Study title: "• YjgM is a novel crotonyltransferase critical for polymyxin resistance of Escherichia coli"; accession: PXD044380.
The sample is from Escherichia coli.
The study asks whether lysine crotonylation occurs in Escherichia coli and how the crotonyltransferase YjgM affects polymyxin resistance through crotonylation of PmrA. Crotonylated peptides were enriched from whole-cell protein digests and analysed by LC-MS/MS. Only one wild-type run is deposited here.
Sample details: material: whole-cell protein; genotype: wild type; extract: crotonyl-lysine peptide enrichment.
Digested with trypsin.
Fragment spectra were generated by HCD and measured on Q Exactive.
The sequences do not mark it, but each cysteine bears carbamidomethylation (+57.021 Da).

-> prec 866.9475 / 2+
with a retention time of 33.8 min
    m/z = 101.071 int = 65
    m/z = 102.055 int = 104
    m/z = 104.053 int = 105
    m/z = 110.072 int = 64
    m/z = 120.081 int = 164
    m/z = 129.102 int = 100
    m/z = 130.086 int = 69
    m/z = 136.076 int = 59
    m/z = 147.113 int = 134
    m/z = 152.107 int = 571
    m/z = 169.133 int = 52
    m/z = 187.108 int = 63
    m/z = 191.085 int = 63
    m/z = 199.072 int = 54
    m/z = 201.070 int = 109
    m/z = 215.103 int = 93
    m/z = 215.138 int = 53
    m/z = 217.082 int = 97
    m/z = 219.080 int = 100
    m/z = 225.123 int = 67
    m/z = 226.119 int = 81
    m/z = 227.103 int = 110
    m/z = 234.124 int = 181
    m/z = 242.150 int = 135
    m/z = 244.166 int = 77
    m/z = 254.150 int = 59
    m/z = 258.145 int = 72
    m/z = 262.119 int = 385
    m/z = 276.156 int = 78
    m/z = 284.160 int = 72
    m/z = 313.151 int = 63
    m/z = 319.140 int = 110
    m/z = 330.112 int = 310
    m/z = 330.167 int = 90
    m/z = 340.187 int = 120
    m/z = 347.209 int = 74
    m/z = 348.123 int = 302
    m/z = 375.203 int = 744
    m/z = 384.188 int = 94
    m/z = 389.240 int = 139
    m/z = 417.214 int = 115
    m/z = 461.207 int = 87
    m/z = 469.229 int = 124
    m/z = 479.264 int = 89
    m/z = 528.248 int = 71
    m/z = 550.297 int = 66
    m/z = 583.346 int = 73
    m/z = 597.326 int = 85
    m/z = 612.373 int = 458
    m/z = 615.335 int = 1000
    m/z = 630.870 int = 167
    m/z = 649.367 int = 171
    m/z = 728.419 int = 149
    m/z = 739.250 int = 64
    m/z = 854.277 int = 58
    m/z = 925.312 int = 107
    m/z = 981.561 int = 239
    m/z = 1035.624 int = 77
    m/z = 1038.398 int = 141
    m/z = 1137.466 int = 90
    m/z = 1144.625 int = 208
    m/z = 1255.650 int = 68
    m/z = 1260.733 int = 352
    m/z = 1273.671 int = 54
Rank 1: MSELQYGK[Crotonyl]IPELEK
Estimated probability: 0.99
Elemental formula: C78H125N17O25S
Calculated monoisotopic mass: 1731.8753 Da
Error: +3.0 ppm
Bond coverage: 10 of 13
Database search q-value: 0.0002
Organism: Escherichia coli
Order taken from the database: M1-S2, G7-K8, P10-E11
Peak identities: 101.07 = imm. Q | 102.06 = imm. E | 104.05 = imm. M | 129.10 = y(1)-H2O | 130.09 = y(1)-NH3 | 136.08 = imm. Y | 147.11 = y(1) | 191.09 = a(2) | 201.07 = b(2)-H2O | 219.08 = b(2) | 258.15 = y(2)-H2O | 276.16 = y(2) | 330.11 = b(3)-H2O | 330.17 = int SEL | 340.19 = int IPE | 348.12 = b(3) | 389.24 = y(3) | 417.21 = int YGK[Crotonyl] | 461.21 = b(4) | 469.23 = int PELE | 597.33 = y(5)-H2O | 615.34 = y(5) | 728.42 = y(6) | 981.56 = y(8) | 1144.63 = y(9) | 1255.65 = y(10)-NH3